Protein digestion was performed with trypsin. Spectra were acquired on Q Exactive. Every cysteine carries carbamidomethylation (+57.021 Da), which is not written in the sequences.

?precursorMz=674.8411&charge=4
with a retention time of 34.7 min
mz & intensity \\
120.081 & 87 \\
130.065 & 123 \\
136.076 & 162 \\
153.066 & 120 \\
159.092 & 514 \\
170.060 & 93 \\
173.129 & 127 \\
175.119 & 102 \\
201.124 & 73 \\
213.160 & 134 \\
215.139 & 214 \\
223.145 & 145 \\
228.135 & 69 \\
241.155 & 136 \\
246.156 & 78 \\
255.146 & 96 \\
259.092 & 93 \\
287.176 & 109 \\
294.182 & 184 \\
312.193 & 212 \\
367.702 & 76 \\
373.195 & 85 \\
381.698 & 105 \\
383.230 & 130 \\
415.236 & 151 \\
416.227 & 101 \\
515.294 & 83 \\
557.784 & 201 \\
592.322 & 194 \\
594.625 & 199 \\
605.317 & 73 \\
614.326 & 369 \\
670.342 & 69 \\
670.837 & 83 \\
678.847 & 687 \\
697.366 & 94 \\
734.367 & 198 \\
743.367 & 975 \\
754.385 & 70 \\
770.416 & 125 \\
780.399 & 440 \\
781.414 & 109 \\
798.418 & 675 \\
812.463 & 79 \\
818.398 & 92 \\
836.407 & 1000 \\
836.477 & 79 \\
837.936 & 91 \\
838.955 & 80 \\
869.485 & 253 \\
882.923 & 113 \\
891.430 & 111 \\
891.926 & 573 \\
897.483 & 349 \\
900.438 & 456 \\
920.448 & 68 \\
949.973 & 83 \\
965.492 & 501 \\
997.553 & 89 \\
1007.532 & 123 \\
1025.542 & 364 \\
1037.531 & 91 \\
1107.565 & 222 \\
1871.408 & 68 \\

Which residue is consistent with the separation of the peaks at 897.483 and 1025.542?
The observed gap, 128.059, agrees with the residue mass of glutamine (Q), 128.059.

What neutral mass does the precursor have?
Taking the proton mass 1.00728 off the m/z and then multiplying by 4 gives 2695.335 Da.

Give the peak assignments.
175.12 y1 +R, 416.23 y4 +SGP, 515.29 y5 +V, 557.78 y9++, 614.33 y10++ +L, 678.85 y11++ +E, 743.37 y12++ +E, 836.41 y13++ +W, 900.44 y14++ +Q, 734.37 y18+++, 697.37 b6, 798.42 b7 +T, 897.48 b8 +V, 1025.54 b9 +Q, 670.84 b11++ +WE, 949.97 b15++, 255.15 y2-NH3, 605.32 y10-H2O++, 891.43 y14-H2O++, 891.93 y14-NH3++, 592.32 b5-H2O, 780.40 b7-H2O, 1007.53 b9-H2O, 215.14 a2, 770.42 a7, 869.49 a8, 670.34 parent-H2O++++, 173.13 int TV-CO, 201.12 int TV, 228.14 int VQ, 259.09 int EE, 159.09 W immonium

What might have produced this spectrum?
EIRPNSTVQWEELCRPWVSGPR
Probability correct: 0.99

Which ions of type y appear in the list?
y1, y4, y5, y9, y10, y11, y12, y13, y14 and y18.

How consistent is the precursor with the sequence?
theoretical_mz=674.8395; error=+2.4 ppm.

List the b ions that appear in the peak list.
b6, b7, b8, b9, b11 and b15.